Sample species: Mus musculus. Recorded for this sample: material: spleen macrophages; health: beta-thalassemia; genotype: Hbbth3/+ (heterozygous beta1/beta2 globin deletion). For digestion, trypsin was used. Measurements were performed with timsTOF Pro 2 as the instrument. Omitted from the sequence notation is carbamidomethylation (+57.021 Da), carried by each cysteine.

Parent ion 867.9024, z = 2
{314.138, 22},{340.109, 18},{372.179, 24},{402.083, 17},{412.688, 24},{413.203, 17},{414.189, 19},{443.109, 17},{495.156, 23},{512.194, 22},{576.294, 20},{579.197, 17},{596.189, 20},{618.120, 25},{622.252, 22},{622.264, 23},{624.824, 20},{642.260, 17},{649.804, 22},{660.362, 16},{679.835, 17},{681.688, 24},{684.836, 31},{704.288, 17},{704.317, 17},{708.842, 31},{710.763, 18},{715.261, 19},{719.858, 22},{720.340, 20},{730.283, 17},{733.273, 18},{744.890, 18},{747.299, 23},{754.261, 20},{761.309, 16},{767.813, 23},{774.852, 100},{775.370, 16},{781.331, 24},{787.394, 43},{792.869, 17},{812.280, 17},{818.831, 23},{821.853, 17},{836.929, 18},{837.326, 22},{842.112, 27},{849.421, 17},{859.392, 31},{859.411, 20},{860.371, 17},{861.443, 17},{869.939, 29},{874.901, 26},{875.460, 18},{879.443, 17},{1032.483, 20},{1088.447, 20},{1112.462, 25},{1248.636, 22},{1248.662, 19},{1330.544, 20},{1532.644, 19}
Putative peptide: VSPESQEEGTSDKKVD
Confidence: 60%
Observed mass: 1733.790 Da
Assignments:
{314.138, 22} = ?,{340.109, 18} = ?,{372.179, 24} = ?,{402.083, 17} = ?,{412.688, 24} = ?,{413.203, 17} = b4,{414.189, 19} = ?,{443.109, 17} = ?,{495.156, 23} = ?,{512.194, 22} = ?,{576.294, 20} = ?,{579.197, 17} = ?,{596.189, 20} = ?,{618.120, 25} = ?,{622.252, 22} = ?,{622.264, 23} = ?,{624.824, 20} = ?,{642.260, 17} = ?,{649.804, 22} = ?,{660.362, 16} = ?,{679.835, 17} = ?,{681.688, 24} = ?,{684.836, 31} = ?,{704.288, 17} = ?,{704.317, 17} = ?,{708.842, 31} = ?,{710.763, 18} = ?,{715.261, 19} = ?,{719.858, 22} = ?,{720.340, 20} = ?,{730.283, 17} = ?,{733.273, 18} = ?,{744.890, 18} = ?,{747.299, 23} = ?,{754.261, 20} = ?,{761.309, 16} = ?,{767.813, 23} = ?,{774.852, 100} = y14++,{775.370, 16} = y7-NH3,{781.331, 24} = ?,{787.394, 43} = ?,{792.869, 17} = b15-NH3++,{812.280, 17} = ?,{818.831, 23} = ?,{821.853, 17} = ?,{836.929, 18} = ?,{837.326, 22} = ?,{842.112, 27} = ?,{849.421, 17} = y8,{859.392, 31} = precursor-NH3++,{859.411, 20} = ?,{860.371, 17} = ?,{861.443, 17} = ?,{869.939, 29} = ?,{874.901, 26} = ?,{875.460, 18} = ?,{879.443, 17} = ?,{1032.483, 20} = ?,{1088.447, 20} = ?,{1112.462, 25} = ?,{1248.636, 22} = ?,{1248.662, 19} = ?,{1330.544, 20} = ?,{1532.644, 19} = ?